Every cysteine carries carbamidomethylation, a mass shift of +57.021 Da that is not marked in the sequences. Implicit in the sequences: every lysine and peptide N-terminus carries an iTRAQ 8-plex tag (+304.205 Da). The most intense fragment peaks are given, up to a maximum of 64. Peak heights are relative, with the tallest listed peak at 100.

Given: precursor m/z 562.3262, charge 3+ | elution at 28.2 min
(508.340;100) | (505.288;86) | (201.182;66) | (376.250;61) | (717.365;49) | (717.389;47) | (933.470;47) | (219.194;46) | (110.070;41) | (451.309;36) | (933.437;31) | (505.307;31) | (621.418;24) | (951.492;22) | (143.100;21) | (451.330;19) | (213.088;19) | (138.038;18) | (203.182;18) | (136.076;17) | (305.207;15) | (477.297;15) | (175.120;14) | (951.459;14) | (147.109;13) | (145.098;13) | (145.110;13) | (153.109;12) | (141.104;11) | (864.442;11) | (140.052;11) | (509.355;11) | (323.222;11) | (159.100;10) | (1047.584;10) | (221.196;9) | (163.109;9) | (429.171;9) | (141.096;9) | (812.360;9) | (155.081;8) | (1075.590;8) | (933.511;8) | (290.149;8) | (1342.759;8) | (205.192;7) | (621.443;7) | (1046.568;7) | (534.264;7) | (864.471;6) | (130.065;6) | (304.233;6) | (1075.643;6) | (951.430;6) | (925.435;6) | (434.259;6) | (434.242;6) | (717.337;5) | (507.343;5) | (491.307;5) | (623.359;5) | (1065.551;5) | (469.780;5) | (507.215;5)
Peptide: AEPDFSILGK
Chance of being right: 99%
Close rivals: nothing close
Modified residues: only the fixed ones
Formula: C63[13C]14H125N17[15N]2O22
Theoretical neutral mass: 1683.9657 Da
Precursor mass error: -5.3 ppm
Share of listed intensity explained: 38%
Backbone bonds with an ion: 8 of 9
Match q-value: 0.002
Neutral mass: 1683.957 Da
Order not shown by the fragments: P3-D4
Fragment annotation: b1 = 376.250, y1 = 451.309, a2 = 477.297, y2-17 = 491.307, b2 = 505.288, y2 = 508.340, y3 = 621.418, b4 = 717.365, b5 = 864.442, b6-18 = 933.470, b6 = 951.459

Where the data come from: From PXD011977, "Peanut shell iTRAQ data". This sample is of Arachis hypogaea origin. Recorded for this sample: run type: fraction series; material: shell; extract: high-pH reversed-phase peptide fraction; itraq channels: mixed treatment conditions. Enzyme used for proteolysis: trypsin. Instrument | TripleTOF 5600.